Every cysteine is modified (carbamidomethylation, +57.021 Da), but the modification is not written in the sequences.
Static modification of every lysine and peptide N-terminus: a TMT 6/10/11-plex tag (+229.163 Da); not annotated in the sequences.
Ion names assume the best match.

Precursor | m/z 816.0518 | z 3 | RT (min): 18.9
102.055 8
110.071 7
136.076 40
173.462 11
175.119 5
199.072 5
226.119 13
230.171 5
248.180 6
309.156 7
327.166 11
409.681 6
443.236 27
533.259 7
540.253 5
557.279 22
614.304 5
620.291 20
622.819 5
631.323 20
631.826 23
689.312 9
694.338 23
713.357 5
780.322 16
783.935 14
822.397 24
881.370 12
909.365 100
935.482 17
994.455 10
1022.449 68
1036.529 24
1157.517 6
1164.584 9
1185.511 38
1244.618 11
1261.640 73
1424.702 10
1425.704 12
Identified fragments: y1 = 175.119; y4 = 443.236; y5 = 557.279; y6 = 694.338; y7 = 822.397; y8 = 935.482; y9 = 1036.529; y10 = 1164.584; y11 = 1261.640; y11++ = 631.323; y12 = 1424.702; b3 = 533.259; b4 = 620.291; b5 = 780.322; b6 = 909.365; b7 = 1022.449; b8 = 1185.511; y5-NH3 = 540.253; y11-NH3 = 1244.618; a6 = 881.370; a7 = 994.455; a8 = 1157.517; PQ internal = 226.119; PQT-H2O internal = 309.156; PQT internal = 327.166; imm(E) = 102.055; imm(H) = 110.071; imm(Y) = 136.076; tag ion = 230.171; y11++ iso1 = 631.826; y12 iso1 = 1425.704
Putative peptide: DMGSCEIYPQTIQHNPNGR, probability 99%
Elemental formula: C99[13C]4H161N30[15N]O34S2
Explained intensity: 91%
Cleavages seen: 14 of 18
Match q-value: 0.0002
Protein: Coatomer subunit beta' (COPB2, P35606)
Position in protein: 347-365
Taxon: Homo sapiens
Neutral mass: 2445.134 Da

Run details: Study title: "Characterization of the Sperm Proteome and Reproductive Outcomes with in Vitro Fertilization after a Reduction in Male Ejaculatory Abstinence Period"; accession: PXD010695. The material is from Homo sapiens. enzyme=trypsin. Fragmentation was carried out by HCD, with Orbitrap Fusion as the instrument.